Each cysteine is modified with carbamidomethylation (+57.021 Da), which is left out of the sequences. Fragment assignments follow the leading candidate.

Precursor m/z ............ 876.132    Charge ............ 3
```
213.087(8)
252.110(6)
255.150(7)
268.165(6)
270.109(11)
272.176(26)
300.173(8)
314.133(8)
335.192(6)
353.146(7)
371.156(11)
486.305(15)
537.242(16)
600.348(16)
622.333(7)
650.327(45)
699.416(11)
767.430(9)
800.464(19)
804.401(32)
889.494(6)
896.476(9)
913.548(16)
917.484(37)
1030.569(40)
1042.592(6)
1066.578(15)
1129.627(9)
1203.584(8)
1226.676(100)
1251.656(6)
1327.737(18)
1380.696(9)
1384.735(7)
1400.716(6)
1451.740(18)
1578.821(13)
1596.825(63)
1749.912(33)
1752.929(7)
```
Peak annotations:
- y4, 486.305
- y5, 600.348
- y6, 699.416
- y7, 800.464
- y8, 913.548
- y9, 1042.592
- y10, 1129.627
- y11, 1226.676
- y13, 1384.735
- y15, 1596.825
- b2, 252.110
- b5, 537.242
- b6, 650.327
- b8, 804.401
- b9, 917.484
- b10, 1030.569
- b14, 1400.716
- y15-H2O, 1578.821
- a6, 622.333
- a9, 889.494
- int PD, 213.087
- int IPG, 268.165
- int PDG, 270.109
- int PSE, 314.133
- int PDGT, 371.156
Sequence: HNAVDIPGLLPDGTPSELTVNPTLR
Est. probability: 99%
Not ruled out: nothing close
Modifications: none | Elemental formula: C115H188N32O38 | Calculated monoisotopic mass: 2625.3762 Da | Explained intensity: 74% | Protein's organism: Streptomyces rimosus | Order not fixed by the main ion series: H1-N2, A3-D5, P7-G8, P11-D12, G13-T14, P22-R25

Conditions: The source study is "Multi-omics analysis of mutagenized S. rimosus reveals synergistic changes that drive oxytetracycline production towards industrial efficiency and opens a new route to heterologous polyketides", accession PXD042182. Sample from Streptomyces rimosus subsp. rimosus. Experimental condition: material: cells. Peptides were generated by digestion with trypsin. Instrument of acquisition: Q Exactive HF. Charge deconvolution was applied to those fragments whose charge was readable.